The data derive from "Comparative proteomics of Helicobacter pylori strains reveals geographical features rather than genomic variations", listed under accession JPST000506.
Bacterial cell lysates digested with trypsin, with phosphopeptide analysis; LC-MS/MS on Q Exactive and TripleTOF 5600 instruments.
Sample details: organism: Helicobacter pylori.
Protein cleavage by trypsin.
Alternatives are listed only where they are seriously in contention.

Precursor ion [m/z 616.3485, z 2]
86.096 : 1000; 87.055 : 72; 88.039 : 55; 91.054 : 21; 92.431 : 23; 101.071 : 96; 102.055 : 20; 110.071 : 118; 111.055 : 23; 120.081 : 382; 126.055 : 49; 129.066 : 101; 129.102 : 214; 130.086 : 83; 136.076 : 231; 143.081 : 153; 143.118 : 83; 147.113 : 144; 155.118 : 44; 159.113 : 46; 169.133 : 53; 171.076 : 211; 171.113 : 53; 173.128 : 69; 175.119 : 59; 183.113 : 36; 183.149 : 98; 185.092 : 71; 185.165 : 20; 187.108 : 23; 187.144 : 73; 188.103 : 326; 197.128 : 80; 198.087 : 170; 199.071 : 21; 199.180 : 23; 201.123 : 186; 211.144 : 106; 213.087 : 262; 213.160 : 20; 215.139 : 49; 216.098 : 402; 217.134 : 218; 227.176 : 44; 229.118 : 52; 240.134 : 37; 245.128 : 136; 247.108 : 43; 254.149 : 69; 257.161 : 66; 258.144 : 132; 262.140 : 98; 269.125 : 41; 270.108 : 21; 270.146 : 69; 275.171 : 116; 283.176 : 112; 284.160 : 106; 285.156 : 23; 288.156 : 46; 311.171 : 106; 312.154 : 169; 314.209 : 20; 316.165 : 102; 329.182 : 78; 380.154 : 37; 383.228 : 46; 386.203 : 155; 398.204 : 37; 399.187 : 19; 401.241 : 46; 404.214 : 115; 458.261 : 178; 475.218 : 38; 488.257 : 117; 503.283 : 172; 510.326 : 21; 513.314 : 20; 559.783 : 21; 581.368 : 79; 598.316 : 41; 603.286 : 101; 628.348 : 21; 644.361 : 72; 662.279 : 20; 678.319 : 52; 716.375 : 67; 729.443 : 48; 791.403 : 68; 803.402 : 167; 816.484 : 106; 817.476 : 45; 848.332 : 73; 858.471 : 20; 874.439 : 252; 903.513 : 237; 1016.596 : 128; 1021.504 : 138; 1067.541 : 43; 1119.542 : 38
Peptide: NTLSSIIVEQK
Estimated probability: 99%
PTMs: none; Molecular formula: C53H94N14O19; Intensity explained: 44%; Bond coverage: 8 of 10; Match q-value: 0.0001; Measured neutral mass: 1230.682 Da; Residues the ladder does not order: N1-T2
Fragment ions: imm. L/I = 86.096 | a1 = 87.055 | imm. Q = 101.071 | imm. E = 102.055 | y1-H2O = 129.102 | y1-NH3 = 130.086 | y1 = 147.113 | a2 = 188.103 | b2-H2O = 198.087 | b2-NH3 = 199.071 | b2 = 216.098 | y2-H2O = 257.161 | y2-NH3 = 258.144 | internal LSS-H2O = 270.146 | y2 = 275.171 | internal LSS = 288.156 | b3-H2O = 311.171 | b3-NH3 = 312.154 | internal SII = 314.209 | b3 = 329.182 | y3-H2O = 386.203 | b4-H2O = 398.204 | b4-NH3 = 399.187 | internal LSSI = 401.241 | y3 = 404.214 | y4 = 503.283 | b6-H2O = 598.316 | y6 = 729.443 | y7 = 816.484 | y8 = 903.513 | y9 = 1016.596